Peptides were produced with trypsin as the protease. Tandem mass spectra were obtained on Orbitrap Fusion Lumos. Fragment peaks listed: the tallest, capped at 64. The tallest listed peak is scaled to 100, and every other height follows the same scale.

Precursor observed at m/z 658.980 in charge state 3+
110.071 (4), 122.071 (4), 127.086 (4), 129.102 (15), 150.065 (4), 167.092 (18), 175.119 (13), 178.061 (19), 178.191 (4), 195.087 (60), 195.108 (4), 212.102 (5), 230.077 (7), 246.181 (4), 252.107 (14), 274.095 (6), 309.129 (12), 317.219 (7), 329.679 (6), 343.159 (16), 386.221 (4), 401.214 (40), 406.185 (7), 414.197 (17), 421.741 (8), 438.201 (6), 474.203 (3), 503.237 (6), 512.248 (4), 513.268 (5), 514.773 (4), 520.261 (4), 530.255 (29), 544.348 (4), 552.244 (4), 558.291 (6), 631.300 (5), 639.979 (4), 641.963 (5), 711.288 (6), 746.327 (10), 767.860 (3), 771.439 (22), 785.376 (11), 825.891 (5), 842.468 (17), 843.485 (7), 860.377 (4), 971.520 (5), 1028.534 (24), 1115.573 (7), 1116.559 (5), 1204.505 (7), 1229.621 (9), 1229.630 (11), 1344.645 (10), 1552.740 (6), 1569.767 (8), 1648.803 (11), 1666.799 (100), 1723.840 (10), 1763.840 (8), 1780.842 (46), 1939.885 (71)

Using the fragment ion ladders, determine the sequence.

For precursor m/z 658.980 and charge 3+: neutral mass 1973.918 Da.

With water plus a proton (19.018) as the starting point, the y ladder from the C-terminus reads:
y1 175.119: +156.101 = R
y3 401.214: +226.095 = tentatively E + P, order unknown
y4 530.255: +129.041 = E
y6 771.439: +241.184 = tentatively K + L/I, order unknown
y7 842.468: +71.029 = A
y8 971.520: +129.052 = E
y9 1028.534: +57.014 = G
y10 1115.573: +87.039 = S
y11 1229.621: +114.048 = N
y12 1344.645: +115.024 = D
y14 1569.767: +225.122 = tentatively P + Q, order unknown
y16 1723.840: +154.073 = tentatively G + P, order unknown
y17 1780.842: +57.002 = G
What remains between the final y ion and the whole peptide (MH+)? 194.08 = tentatively G + H, order unknown

Start at 1.007 (a proton) and follow the b series from the N-terminus:
b2 195.087: +194.080 = tentatively G + H, order unknown
b3 252.107: +57.020 = G
b4 309.129: +57.022 = G
b5 406.185: +97.056 = P
b6 503.237: +97.052 = P
b7 631.300: +128.063 = Q
b8 746.327: +115.027 = D
b9 860.377: +114.050 = N
b(n) 1204.505: +344.128 = an unread stretch

Sequence with mass gaps: [194.080]GGPPQDNSGEA[241.184]E[226.095]R.

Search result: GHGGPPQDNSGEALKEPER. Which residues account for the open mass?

Gap 194.080 -> GH (194.080)
Gap 241.184 -> LK (241.179)
Gap 226.095 -> PE (226.095)
The whole peptide comes to 1973.919 Da, against 1973.918 measured.

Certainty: confident
Annotation:
- y1, 175.119
- y3, 401.214
- y4, 530.255
- y5²⁺, 329.679
- y6, 771.439
- y6²⁺, 386.221
- y7, 842.468
- y7²⁺, 421.741
- y8, 971.520
- y9, 1028.534
- y9²⁺, 514.773
- y10, 1115.573
- y10²⁺, 558.291
- y11, 1229.621
- y12, 1344.645
- y14, 1569.767
- y14²⁺, 785.376
- y15, 1666.799
- y16, 1723.840
- y17, 1780.842
- y18³⁺, 639.979
- b2, 195.087
- b3, 252.107
- b4, 309.129
- b5, 406.185
- b6, 503.237
- b7, 631.300
- b8, 746.327
- b9, 860.377
- b10²⁺, 474.203
- b13, 1204.505
- y4-H2O, 512.248
- y14-NH3, 1552.740
- y15-H2O, 1648.803
- y17-NH3, 1763.840
- a2, 167.092
- GGP internal, 212.102
- DN internal, 230.077
- PPQD internal, 438.201
- PPQDN internal, 552.244
- Imm-H, 110.071